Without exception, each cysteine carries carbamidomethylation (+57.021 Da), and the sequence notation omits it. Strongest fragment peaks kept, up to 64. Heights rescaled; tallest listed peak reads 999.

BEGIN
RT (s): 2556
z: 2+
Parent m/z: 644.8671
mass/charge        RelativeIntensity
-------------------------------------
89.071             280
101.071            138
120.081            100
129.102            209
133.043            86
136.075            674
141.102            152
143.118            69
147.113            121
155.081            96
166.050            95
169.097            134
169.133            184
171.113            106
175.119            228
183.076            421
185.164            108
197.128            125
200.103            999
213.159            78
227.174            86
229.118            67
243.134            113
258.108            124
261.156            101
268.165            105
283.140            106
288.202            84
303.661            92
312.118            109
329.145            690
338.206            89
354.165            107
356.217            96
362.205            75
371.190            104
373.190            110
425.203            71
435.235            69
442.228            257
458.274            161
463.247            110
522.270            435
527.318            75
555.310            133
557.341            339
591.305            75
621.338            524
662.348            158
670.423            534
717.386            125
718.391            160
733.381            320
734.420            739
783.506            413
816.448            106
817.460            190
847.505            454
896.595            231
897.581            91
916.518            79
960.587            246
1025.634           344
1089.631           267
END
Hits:
* AQELLIVSM[Oxidation]IR	low
* AQELLLVSM[Oxidation]IR	low
These differ only by I and L, which have the same mass.
Explained peaks (top candidate): 175.12 -> y1 +R, 288.20 -> y2 +I, 435.24 -> y3 +M[Oxidation], 522.27 -> y4 +S, 621.34 -> y5 +V, 734.42 -> y6 +I, 847.51 -> y7 +L, 960.59 -> y8 +L, 1089.63 -> y9 +E, 200.10 -> b2 +AQ, 329.15 -> b3 +E, 442.23 -> b4 +L, 555.31 -> b5 +L, 458.27 -> y4-CH4SO, 557.34 -> y5-CH4SO, 670.42 -> y6-CH4SO, 783.51 -> y7-CH4SO, 896.60 -> y8-CH4SO, 1025.63 -> y9-CH4SO, 183.08 -> b2-NH3, 312.12 -> b3-NH3, 425.20 -> b4-NH3, 527.32 -> a5, 185.16 -> int IV-CO, 213.16 -> int IV, 227.17 -> int LL, 243.13 -> int EL, 258.11 -> int QE, 338.21 -> int ELL-H2O, 356.22 -> int ELL, 371.19 -> int QEL, 101.07 -> immonium Q

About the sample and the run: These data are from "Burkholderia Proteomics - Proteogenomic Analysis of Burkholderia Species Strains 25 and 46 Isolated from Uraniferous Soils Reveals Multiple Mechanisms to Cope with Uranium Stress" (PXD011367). The biological material was derived from Burkholderia sp. H5.7(2011). Conditions of this sample: strain: SRS-46; genome: SAMN08567954; material: cells; treatment: untreated (no uranium); dose: 0 µM uranium; time: 1 day; medium: 4 M medium with 0.04% yeast extract. Proteins were subjected to digestion with trypsin. MS/MS acquired on Q Exactive.